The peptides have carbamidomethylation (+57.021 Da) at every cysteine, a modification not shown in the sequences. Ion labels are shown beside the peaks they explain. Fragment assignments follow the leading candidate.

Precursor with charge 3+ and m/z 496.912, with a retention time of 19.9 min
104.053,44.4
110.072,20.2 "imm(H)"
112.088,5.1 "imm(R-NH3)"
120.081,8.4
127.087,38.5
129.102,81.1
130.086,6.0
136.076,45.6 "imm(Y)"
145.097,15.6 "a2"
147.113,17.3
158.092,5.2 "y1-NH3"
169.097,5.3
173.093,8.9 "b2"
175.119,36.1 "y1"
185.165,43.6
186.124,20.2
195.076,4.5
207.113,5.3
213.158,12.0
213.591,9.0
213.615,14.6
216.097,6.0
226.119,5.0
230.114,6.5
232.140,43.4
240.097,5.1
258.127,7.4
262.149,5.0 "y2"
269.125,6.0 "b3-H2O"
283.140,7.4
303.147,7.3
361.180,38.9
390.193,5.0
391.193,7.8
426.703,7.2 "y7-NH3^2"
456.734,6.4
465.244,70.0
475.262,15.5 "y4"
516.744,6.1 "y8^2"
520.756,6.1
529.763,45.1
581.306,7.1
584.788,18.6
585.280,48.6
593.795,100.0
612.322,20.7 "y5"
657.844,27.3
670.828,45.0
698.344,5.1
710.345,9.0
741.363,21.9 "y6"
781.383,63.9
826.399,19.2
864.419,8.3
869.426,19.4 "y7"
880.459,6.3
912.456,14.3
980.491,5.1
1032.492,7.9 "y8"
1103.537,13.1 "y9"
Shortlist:
1) ATNVAYQEHNVSR: 99%
Bonds covered: 9 of 12
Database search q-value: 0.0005
Organism: Dreissena polymorpha
Measured neutral mass: 1487.714 Da

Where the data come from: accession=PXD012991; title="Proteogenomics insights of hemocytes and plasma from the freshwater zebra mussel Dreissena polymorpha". The sample was taken from Dreissena polymorpha. The proteins were cleaved with trypsin. The instrument in this experiment was Q Exactive.